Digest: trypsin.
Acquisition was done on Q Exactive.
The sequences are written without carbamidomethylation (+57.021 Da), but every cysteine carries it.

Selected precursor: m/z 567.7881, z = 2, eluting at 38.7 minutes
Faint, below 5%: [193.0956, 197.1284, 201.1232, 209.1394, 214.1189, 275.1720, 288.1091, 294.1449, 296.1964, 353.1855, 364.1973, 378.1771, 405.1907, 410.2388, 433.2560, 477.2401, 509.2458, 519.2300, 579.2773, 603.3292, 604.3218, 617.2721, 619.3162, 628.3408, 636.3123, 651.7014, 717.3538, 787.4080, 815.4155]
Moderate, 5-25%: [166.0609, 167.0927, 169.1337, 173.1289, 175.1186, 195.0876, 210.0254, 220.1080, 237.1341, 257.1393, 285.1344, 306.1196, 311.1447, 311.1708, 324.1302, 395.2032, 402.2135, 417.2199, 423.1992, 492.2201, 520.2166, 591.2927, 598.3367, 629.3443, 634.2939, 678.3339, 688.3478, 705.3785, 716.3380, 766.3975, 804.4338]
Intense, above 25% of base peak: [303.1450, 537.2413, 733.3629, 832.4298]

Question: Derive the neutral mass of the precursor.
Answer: The m/z less the proton mass (1.00728), all multiplied by 2, is 1133.562 Da.

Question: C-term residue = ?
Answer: Phenylalanine, written F.

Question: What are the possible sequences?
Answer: HGEVNPVVHF, almost certain, 99%

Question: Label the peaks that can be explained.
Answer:
* 167.0927 = a2
* 169.1337 = PV-CO internal
* 195.0876 = b2
* 197.1284 = PV internal
* 209.1394 = VH-CO internal
* 214.1189 = VN internal
* 237.1341 = VH internal
* 285.1344 = y2-H2O
* 296.1964 = PVV internal
* 303.1450 = y2
* 306.1196 = b3-H2O
* 311.1708 = VNP internal
* 324.1302 = b3
* 395.2032 = a4
* 402.2135 = y3
* 405.1907 = b4-H2O
* 410.2388 = VNPV internal
* 423.1992 = b4
* 433.2560 = PVVH internal
* 509.2458 = a5
* 519.2300 = b5-H2O
* 520.2166 = b5-NH3
* 537.2413 = b5
* 598.3367 = y5
* 617.2721 = b6-NH3
* 634.2939 = b6
* 716.3380 = b7-NH3
* 733.3629 = b7
* 804.4338 = a8
* 832.4298 = b8

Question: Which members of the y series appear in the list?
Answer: y2, y3 and y5.